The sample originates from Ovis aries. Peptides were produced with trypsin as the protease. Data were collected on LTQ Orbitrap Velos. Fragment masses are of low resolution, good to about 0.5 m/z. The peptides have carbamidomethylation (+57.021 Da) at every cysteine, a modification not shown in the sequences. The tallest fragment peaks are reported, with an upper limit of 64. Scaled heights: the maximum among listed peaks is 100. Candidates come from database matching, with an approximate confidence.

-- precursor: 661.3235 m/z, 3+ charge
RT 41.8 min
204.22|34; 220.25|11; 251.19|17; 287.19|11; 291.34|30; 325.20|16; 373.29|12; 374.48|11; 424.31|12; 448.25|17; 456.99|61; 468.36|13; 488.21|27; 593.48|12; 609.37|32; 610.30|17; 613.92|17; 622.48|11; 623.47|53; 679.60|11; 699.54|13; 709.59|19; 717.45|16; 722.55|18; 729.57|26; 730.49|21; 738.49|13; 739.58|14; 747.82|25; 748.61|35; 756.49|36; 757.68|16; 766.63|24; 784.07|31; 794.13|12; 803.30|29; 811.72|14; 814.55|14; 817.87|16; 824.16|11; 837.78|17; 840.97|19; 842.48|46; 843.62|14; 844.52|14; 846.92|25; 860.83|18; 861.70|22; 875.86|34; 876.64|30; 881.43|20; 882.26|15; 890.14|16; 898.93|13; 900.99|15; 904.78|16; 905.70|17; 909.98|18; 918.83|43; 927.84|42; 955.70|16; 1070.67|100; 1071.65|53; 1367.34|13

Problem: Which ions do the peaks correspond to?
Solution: 204.22 -> y2, 291.34 -> y3, 456.99 -> y9++, 488.21 -> b4, 609.37 -> y7, 610.30 -> y7 13C, 613.92 -> b11++, 623.47 -> y18+++, 699.54 -> y14++, 756.49 -> y8, 757.68 -> y8 13C, 794.13 -> b15-H2O++, 803.30 -> b15++, 814.55 -> a8, 842.48 -> b8, 843.62 -> b8 13C, 890.14 -> b17++, 918.83 -> b18++, 955.70 -> b9, 1070.67 -> b10, 1071.65 -> b10 13C

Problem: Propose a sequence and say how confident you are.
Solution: DSERPSGILDRFSGSSSGK, very strong